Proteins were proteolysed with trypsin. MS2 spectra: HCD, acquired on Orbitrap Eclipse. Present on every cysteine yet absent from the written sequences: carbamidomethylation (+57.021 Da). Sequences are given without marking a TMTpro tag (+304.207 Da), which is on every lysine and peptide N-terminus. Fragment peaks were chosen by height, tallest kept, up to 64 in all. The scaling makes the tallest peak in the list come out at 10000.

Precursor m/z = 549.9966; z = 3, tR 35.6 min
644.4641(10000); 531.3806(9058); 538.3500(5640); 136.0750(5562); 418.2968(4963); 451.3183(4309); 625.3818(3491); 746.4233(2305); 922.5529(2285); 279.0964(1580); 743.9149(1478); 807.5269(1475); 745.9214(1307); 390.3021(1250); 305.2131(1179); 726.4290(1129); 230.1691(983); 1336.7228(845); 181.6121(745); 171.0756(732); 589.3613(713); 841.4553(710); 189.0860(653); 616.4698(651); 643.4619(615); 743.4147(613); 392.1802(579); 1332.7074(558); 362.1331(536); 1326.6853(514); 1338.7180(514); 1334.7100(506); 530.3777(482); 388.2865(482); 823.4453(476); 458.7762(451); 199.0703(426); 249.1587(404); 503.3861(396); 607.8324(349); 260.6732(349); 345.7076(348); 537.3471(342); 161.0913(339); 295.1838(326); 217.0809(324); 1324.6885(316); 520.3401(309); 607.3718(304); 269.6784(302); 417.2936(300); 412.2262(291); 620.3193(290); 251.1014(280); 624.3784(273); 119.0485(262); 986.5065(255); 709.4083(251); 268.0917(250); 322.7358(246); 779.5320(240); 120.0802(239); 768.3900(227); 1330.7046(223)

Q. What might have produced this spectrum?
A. IILYDTSSK
Chance of being right: 0.99

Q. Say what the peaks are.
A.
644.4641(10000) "b3"; 531.3806(9058) "b2"; 538.3500(5640) "y2"; 136.0750(5562) "immonium Y"; 418.2968(4963) "b1"; 451.3183(4309) "y1"; 625.3818(3491) "y3"; 746.4233(2305) "?"; 922.5529(2285) "b5"; 279.0964(1580) "YD internal"; 743.9149(1478) "?"; 807.5269(1475) "b4"; 745.9214(1307) "?"; 390.3021(1250) "a1"; 305.2131(1179) "tag ion"; 726.4290(1129) "y4"; 230.1691(983) "?"; 1336.7228(845) "?"; 181.6121(745) "?"; 171.0756(732) "TS-H2O internal"; 589.3613(713) "?"; 841.4553(710) "y5"; 189.0860(653) "TS internal"; 616.4698(651) "a3"; 643.4619(615) "?"; 743.4147(613) "?"; 392.1802(579) "LYD internal"; 1332.7074(558) "?"; 362.1331(536) "?"; 1326.6853(514) "?"; 1338.7180(514) "?"; 1334.7100(506) "?"; 530.3777(482) "?"; 388.2865(482) "?"; 823.4453(476) "y5-H2O"; 458.7762(451) "?"; 199.0703(426) "DT-H2O internal"; 249.1587(404) "?"; 503.3861(396) "a2"; 607.8324(349) "?"; 260.6732(349) "y2-H2O++"; 345.7076(348) "?"; 537.3471(342) "?"; 161.0913(339) "TS-CO internal"; 295.1838(326) "?"; 217.0809(324) "DT internal"; 1324.6885(316) "?"; 520.3401(309) "y2-H2O"; 607.3718(304) "y3-H2O"; 269.6784(302) "y2++"; 417.2936(300) "?"; 412.2262(291) "y5-H2O++"; 620.3193(290) "?"; 251.1014(280) "YD-CO internal"; 624.3784(273) "?"; 119.0485(262) "?"; 986.5065(255) "y6-H2O"; 709.4083(251) "y4-NH3"; 268.0917(250) "?"; 322.7358(246) "?"; 779.5320(240) "a4"; 120.0802(239) "?"; 768.3900(227) "?"; 1330.7046(223) "?"

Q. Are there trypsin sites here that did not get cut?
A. Missed sites: 0.

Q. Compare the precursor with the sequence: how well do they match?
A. The computed m/z is 549.9986; the error is therefore -3.7 ppm.